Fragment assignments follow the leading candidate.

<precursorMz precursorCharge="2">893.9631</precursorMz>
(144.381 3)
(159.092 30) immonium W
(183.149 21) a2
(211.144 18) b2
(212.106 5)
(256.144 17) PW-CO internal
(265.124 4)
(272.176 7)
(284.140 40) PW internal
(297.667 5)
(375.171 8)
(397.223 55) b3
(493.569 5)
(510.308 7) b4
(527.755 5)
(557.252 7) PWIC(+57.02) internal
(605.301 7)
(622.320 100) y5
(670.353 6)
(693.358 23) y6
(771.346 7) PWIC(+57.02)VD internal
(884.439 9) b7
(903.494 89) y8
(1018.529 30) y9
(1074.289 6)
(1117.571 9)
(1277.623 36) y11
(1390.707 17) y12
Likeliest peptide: LPWIC(+57.02)VDPLAPNYTK (prob. 99%)
Molecular formula: C84H127N19O22S
Calculated mass: 1785.9124 Da
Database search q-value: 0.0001
From protein: Uncharacterized protein LOC113494218 (LOC113494218, A0A7E5VIW9)
Protein positions: 516-530
Protein's organism: Trichoplusia ni
Neutral mass: 1785.912 Da
Order not shown by the fragments: L1-P2, C5-V6, P8-L9, P11-K15

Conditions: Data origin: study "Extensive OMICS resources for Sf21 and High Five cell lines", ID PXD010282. Species listed for the study: Spodoptera frugiperda and Trichoplusia ni. Conditions of this sample: strain: High Five; material: cells; extract: tryptic peptides, high pH reversed-phase prefractionated; method: MaxQuant Andromeda peak list, HCD FTMS. Cleavage enzyme: trypsin. Processing: isotope clusters collapsed and converted to charge 1; other peaks left as measured.